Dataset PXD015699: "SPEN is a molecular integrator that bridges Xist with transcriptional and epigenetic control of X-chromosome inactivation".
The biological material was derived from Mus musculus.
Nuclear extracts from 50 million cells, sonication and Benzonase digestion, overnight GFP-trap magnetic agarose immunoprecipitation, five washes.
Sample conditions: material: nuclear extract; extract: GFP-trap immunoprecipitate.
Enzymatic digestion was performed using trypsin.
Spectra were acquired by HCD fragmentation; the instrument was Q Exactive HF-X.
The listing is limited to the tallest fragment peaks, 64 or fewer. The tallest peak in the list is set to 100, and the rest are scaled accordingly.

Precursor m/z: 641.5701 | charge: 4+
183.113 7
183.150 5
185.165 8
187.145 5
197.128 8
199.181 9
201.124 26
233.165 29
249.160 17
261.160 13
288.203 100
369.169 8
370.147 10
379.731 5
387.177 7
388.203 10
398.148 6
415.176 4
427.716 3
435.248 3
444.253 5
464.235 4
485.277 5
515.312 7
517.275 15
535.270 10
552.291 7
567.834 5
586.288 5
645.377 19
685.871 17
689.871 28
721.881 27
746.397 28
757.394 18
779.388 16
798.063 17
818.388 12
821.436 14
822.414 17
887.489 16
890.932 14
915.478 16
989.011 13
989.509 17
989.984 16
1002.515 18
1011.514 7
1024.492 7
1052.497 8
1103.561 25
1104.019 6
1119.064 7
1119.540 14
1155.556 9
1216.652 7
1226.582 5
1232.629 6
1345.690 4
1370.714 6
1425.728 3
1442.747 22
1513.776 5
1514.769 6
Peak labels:
288.203 y2
379.731 y6++
388.203 int. GMKA
435.248 y7-H2O++
444.253 y7++
464.235 int. FGMK
517.275 y4
552.291 y9++
645.377 y5
721.881 y12++
757.394 y13++
821.436 y14++
887.489 y7
915.478 y16++
989.011 y17++
989.509 y17++ iso1
1002.515 y8
1103.561 y9
1216.652 y10
1345.690 y11
1425.728 y12-NH3
1442.747 y12
1513.776 y13
1514.769 y13 iso1
Best hit: TAGNGWFGMKAPELTDELKNDLR (99%)
Calculated monoisotopic mass: 2562.2537 Da | Precursor mass error: -0.9 ppm | Intensity explained: 47% | Order taken from the database: T1-W6, G8-M9, N20-D21, L22-R23